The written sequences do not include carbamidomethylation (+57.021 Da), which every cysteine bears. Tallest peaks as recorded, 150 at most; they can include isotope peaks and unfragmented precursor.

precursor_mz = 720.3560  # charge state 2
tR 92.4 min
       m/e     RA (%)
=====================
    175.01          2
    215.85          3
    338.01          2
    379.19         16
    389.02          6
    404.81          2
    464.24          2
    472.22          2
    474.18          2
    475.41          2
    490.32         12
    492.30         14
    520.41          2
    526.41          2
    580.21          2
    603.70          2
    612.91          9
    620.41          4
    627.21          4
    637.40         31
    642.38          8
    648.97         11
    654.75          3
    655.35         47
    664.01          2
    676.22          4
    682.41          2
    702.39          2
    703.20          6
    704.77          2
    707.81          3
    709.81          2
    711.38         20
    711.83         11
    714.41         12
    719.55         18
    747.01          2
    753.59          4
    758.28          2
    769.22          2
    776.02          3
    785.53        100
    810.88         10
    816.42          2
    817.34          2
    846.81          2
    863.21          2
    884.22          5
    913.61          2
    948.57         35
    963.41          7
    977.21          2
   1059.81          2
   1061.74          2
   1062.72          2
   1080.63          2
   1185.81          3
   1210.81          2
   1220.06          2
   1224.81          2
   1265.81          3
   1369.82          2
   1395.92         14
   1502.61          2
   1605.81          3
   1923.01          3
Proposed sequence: NTYIYPPTPSMR
Estimated confidence: firm
Mods: none; Monoisotopic mass: 1438.6915 Da; Bond coverage: 6 of 11; From protein: methylmalonyl-CoA mutase (sbm, A0A975B5Y2); Location: 198-209; Taxon: Desulfonema limicola; Stretches of unproven order: N1-T2, P6-T8, P9-M11
Fragment ions: 785.53 (y7) | 655.35 (b5) | 948.57 (y8) | 637.40 (b5-H2O) | 711.38 (precursor-H2O++) | 379.19 (b3) | 492.30 (b4) | 490.32 (y4) | 612.91 (y10++) | 1265.81 (b11) | 474.18 (b4-H2O)

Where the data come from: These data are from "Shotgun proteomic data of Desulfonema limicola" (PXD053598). Sample from Desulfonema limicola str. Jadebusen. Cell pellets lysed in urea/thiourea buffer, reduced, alkylated, trypsin in-solution digest; 1 µg peptides on nanoRSLC trap plus 25 cm C18 column, 240-min gradient, captive spray ESI positive, amaZon speed ETD ion trap, top-20 MS/MS. The sample: strain: Jadebusen; material: cells; extract: whole-cell urea/thiourea lysate, tryptic in-solution digest (shotgun). Cleaved with trypsin. The spectra were recorded on Bruker Daltonics amaZon series. Fragment m/z values are accurate only to about 0.5.